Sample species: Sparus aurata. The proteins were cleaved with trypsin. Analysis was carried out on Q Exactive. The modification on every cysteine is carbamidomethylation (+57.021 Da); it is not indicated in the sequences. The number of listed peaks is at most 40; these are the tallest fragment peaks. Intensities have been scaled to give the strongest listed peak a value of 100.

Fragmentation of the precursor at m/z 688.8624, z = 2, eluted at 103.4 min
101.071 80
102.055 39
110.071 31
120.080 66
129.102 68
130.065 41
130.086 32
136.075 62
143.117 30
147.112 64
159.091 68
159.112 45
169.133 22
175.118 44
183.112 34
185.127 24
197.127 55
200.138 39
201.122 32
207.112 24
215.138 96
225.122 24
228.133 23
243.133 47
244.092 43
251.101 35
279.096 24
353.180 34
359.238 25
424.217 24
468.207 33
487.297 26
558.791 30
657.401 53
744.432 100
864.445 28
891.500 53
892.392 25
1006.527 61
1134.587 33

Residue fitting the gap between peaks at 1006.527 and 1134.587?
The spacing comes out at 128.060. That corresponds to glutamine (Q), residue mass 128.059.

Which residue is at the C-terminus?
That is arginine (R).

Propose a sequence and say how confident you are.
1) EIQDFSGLQALR	99%

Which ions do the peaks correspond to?
101.071 immonium Q, 102.055 a1, 120.080 immonium F, 175.118 y1, 185.127 AL internal, 215.138 a2, 225.122 b2-H2O, 243.133 b2, 244.092 QD internal, 353.180 b3-H2O, 359.238 y3, 468.207 b4-H2O, 487.297 y4, 558.791 y10-H2O++, 657.401 y6, 744.432 y7, 891.500 y8, 1006.527 y9, 1134.587 y10

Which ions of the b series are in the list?
b2.